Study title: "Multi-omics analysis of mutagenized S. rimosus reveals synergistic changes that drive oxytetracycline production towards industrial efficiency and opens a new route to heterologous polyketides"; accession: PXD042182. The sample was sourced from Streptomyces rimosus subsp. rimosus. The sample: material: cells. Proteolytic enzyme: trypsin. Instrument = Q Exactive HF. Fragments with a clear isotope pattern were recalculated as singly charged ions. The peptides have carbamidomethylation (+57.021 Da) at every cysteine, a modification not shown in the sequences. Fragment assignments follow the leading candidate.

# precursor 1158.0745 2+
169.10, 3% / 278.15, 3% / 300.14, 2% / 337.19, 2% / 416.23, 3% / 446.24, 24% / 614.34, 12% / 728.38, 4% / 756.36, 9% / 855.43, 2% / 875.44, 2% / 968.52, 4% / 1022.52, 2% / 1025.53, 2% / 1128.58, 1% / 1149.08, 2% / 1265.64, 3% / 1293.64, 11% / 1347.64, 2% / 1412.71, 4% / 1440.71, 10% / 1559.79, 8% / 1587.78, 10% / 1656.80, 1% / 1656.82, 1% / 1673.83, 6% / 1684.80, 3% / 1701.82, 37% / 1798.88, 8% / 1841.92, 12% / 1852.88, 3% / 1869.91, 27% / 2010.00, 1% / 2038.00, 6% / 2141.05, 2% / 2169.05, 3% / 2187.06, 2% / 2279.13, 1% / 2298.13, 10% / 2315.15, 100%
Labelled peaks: 169.10: PA internal, 278.15: y2, 300.14: PAM internal, 337.19: PAPA internal, 416.23: b4, 446.24: y4, 614.34: y6, 728.38: y7, 756.36: b7, 855.43: b8, 875.44: y8, 968.52: b9, 1022.52: y9, 1025.53: b10, 1149.08: precursor-H2O++, 1265.64: a12, 1293.64: b12, 1347.64: y12, 1412.71: a13, 1440.71: b13, 1559.79: y14, 1587.78: b14, 1656.80: y15-H2O, 1673.83: a15, 1684.80: b15-NH3, 1701.82: b15, 1798.88: b16, 1841.92: a17, 1852.88: b17-NH3, 1869.91: b17, 2010.00: a19, 2038.00: b19, 2141.05: a20, 2169.05: b20, 2315.15: precursor
Candidate sequences:
1. ATSRPQDVIGMHFFNPAPAMK - very high, 99%
Mods: none
Formula: C103H159N29O28S2
Precursor mass error: -0.3 ppm
Bonds covered: 13 of 20
Protein: 3-hydroxybutyryl-CoA dehydrogenase (mmgB1, A0ABY3YV66)
Location: 464-484
Taxon: Streptomyces rimosus